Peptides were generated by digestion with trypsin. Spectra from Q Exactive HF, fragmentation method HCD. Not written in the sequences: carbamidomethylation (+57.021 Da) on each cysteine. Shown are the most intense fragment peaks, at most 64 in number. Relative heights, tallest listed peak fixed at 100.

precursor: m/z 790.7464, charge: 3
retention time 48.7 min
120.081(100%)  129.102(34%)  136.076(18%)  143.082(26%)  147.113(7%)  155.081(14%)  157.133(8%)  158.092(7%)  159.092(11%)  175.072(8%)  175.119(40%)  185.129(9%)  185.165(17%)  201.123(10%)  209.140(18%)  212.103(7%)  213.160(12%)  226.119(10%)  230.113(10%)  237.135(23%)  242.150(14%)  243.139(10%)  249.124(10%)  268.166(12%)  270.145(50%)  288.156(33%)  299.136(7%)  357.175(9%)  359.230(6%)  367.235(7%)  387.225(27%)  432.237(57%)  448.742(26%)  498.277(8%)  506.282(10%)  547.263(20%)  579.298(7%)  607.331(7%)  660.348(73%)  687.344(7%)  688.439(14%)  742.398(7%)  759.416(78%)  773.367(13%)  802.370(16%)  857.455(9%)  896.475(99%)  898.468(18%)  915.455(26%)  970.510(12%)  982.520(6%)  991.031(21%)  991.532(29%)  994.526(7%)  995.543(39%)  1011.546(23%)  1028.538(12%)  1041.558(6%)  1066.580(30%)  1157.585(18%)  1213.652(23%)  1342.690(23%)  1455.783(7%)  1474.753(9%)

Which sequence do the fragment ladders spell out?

Precursor (3+) at m/z 790.7464: neutral mass 2369.217 Da.

y ions read from the C-terminal end; the starting point is water plus a proton (19.018):
y1 175.119: +156.101 = R
y3 432.237: +257.118 = a gap that fits A + W, or E + K, or E + Q (order open)
y4 547.263: +115.026 = D
y5 660.348: +113.085 = L/I
y6 759.416: +99.068 = V
y7 896.475: +137.059 = H
y8 995.543: +99.068 = V
y9 1066.580: +71.037 = A
y10 1213.652: +147.072 = F
y11 1342.690: +129.038 = E
y12 1455.783: +113.093 = L/I
The last y ion falls 914.44 short of MH+, which corresponds to residues left unassigned

b series, read from the N-terminus, beginning at a proton (1.007):
b2 143.082: +142.075 = perhaps A + A
b3 230.113: +87.031 = S
b 687.344: +457.231 = residues left unassigned
b 802.370: +115.026 = D
b 915.455: +113.085 = L/I
b 1028.538: +113.083 = L/I
b 1157.585: +129.047 = E
b 1474.753: +317.168 = residues left unassigned

Sequence with mass gaps: [142.075 Da]S[457.231 Da]DLLEFAVHVLD[257.118 Da]R. L stands for leucine or isoleucine, which have the same mass.

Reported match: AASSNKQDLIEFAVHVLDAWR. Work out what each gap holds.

142.075: AA, 142.074 by calculation
457.231: SNKQ, 457.228 by calculation
257.118: AW, 257.116 by calculation
The whole peptide comes to 2369.213 Da, against 2369.217 measured.

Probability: 0.99
Matched peaks: 120.081 (F immonium), 143.082 (b2), 158.092 (y1-NH3), 159.092 (W immonium), 175.072 (int(SS)), 175.119 (y1), 185.165 (int(VL-CO)), 209.140 (int(VH-CO)), 212.103 (b3-H2O), 213.160 (int(VL)), 230.113 (b3), 237.135 (int(VH)), 299.136 (b4-H2O), 357.175 (int(QDL)), 432.237 (y3), 448.742 (y7^2), 498.277 (y8^2), 547.263 (y4), 579.298 (b11^2), 607.331 (y10^2), 660.348 (y5), 687.344 (b7), 759.416 (y6), 802.370 (b8), 896.475 (y7), 915.455 (b9), 995.543 (y8), 1028.538 (b10), 1066.580 (y9), 1157.585 (b11), 1213.652 (y10), 1342.690 (y11), 1455.783 (y12), 1474.753 (b14)